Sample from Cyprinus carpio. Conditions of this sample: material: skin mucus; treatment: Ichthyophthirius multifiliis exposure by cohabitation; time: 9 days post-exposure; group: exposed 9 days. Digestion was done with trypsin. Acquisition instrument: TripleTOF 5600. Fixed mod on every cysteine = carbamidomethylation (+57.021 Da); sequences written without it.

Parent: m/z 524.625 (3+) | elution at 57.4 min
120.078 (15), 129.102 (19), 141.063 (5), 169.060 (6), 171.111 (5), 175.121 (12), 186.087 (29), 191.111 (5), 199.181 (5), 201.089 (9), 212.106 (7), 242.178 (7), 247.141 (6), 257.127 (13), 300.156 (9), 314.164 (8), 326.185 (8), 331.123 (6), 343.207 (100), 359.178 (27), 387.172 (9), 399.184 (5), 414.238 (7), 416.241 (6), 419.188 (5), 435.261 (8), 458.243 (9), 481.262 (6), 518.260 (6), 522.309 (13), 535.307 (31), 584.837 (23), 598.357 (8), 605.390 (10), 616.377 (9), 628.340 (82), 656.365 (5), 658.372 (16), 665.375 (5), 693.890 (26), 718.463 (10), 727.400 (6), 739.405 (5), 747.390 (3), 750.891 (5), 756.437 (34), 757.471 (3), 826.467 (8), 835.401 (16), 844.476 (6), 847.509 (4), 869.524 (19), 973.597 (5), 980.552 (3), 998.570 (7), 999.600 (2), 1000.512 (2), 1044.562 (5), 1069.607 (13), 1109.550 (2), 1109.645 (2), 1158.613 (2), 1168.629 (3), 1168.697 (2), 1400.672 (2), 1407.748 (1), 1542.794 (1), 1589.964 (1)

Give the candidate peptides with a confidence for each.
ANAFVAELKGLDPAR
How sure: very strong
Next best: none close

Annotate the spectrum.
y3 = 343.207 | y6 = 628.340 | y7 = 756.437 | y10 2+ = 535.307 | b2 = 186.087 | y13 2+ = 693.890 | y11 2+ = 584.837 | y8 = 869.524 | y12 2+ = 658.372 | Imm-F = 120.078 | y10 = 1069.607 | b3 = 257.127 | y1 = 175.121 | b4-NH3 = 387.172 | y4 = 458.243 | internal AE = 201.089 | internal VAE = 300.156 | y8 2+ = 435.261 | y3-NH3 = 326.185 | y9 = 998.570 | b2-NH3 = 169.060 | internal VA = 171.111 | y7-NH3 = 739.405 | y9-H2O = 980.552

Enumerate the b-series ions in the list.
b2 and b3.